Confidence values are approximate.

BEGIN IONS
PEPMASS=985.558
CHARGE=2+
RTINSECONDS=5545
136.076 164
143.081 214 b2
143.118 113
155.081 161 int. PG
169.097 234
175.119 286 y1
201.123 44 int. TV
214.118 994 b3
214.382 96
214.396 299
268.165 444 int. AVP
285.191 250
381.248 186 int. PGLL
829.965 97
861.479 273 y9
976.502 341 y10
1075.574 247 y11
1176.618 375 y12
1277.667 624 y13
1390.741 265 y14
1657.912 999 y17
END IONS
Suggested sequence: AAAVPGLLTTVDTLATATGAR
Confidence in the match: 90%
Alternatives: none
Modifications: none | Intensity explained: 81% | Cleavages seen: 10 of 20 | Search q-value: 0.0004

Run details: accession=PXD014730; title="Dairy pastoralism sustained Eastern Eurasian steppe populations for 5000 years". The peptides result from digestion with trypsin. The spectra were recorded on Q Exactive.